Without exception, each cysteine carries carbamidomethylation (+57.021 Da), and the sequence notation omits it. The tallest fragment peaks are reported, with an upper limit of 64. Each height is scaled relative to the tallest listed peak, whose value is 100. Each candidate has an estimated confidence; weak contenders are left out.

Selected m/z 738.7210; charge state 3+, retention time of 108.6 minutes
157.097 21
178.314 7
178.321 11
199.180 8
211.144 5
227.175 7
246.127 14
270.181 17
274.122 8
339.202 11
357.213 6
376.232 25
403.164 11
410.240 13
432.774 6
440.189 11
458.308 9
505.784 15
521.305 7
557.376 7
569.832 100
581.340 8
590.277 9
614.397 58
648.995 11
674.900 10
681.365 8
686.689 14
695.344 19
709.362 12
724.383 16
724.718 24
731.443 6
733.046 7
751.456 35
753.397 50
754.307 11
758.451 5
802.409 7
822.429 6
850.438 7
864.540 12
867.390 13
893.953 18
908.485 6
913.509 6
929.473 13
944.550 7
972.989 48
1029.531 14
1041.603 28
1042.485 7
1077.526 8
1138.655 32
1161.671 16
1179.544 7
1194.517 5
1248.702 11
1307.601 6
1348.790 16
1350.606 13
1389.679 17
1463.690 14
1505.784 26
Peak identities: 458.31: y4, 557.38: y5, 614.40: y6, 751.46: y7, 376.23: y7++, 864.54: y8, 432.77: y8++, 1161.67: y11, 581.34: y11++, 1248.70: y12, 1505.78: y14, 753.40: y14++, 850.44: y16++, 893.95: y17++, 929.47: y18++, 972.99: y19++, 649.00: y19+++, 1029.53: y20++, 686.69: y20+++, 157.10: b1, 270.18: b2, 357.21: b3, 709.36: b7, 1350.61: b13, 1463.69: b14, 339.20: b3-H2O, 410.24: b4-H2O, 681.37: a7, 733.05: precursor-NH3+++, 199.18: LL-CO internal, 227.18: LL internal
Candidate: [+43.0058]-LLSASGHPCSPAELHGVLLGR, probability 0.85
Elemental formula: C95H156N30O29S
Precursor mass error: +1.6 ppm
Explained intensity: 53%
Bonds covered: 13 of 20
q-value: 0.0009
Order taken from the database: G6-H7, P8-C9, P11-E13, L18-R21

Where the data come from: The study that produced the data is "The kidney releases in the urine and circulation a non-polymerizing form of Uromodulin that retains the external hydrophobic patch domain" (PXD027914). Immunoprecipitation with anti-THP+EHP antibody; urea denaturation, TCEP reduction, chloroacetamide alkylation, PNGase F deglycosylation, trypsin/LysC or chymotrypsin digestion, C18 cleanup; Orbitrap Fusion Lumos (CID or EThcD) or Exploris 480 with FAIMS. Experimental condition: organism: Homo sapiens; method: Orbitrap Fusion Lumos, trypsin digest, EThcD. Digestion: trypsin. Fragmentation by HCD.